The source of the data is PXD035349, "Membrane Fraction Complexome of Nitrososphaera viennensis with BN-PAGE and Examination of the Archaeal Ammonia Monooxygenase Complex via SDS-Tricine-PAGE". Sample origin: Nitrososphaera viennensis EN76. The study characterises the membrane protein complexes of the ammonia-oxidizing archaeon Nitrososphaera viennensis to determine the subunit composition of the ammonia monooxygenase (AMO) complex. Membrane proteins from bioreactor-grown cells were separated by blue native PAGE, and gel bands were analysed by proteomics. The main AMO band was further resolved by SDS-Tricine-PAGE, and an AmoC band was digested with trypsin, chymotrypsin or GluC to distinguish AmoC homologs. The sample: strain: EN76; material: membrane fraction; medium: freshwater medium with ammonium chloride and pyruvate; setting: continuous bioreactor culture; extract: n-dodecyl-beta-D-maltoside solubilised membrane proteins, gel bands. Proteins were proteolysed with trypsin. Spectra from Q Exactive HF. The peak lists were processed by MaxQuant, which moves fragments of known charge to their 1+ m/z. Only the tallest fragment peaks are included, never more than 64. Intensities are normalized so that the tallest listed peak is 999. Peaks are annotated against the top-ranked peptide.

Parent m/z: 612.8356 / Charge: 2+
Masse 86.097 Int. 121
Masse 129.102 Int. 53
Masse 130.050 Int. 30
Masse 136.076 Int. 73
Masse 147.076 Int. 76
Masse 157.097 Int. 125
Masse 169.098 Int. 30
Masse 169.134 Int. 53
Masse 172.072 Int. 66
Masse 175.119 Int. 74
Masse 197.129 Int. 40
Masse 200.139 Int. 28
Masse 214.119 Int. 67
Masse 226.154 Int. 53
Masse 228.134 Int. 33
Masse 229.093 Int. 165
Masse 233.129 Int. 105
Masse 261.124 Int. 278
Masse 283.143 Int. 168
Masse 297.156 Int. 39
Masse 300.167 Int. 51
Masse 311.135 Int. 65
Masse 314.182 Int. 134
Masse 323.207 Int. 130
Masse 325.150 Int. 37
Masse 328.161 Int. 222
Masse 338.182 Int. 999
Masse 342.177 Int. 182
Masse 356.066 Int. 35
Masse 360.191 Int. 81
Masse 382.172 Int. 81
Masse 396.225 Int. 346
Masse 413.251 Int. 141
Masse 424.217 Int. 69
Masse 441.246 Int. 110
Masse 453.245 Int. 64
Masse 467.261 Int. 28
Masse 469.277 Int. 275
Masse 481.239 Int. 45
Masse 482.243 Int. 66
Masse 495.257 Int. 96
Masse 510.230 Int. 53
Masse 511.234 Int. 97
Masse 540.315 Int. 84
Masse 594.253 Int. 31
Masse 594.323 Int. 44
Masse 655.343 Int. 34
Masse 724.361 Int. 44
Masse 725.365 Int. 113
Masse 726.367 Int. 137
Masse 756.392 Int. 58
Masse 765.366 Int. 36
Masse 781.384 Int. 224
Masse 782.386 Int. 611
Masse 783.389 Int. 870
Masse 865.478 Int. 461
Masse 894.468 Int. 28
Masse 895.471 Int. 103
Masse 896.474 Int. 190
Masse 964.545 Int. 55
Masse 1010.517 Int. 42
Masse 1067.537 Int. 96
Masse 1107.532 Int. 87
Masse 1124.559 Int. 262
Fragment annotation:
86.097: Imm-L/I
130.050: y1-NH3+
136.076: Imm-Y
147.076: y1+
233.129: a2+
261.124: b2+
323.207: internal-PPK
342.177: b3-H2O+
360.191: b3+
469.277: y4+
540.315: y5+
655.343: y6+
756.392: b7+
865.478: y8+
964.545: y9+
Potential peptides: {"YPVPLDAPPKQ": 0.99}
Calculated mass: 1223.6550 Da
Backbone bonds with an ion: 6 of 10
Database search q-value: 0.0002
Protein match: Beta propeller domain containing protein (NVIE_002220, A0A060HML7)
Neutral mass: 1223.657 Da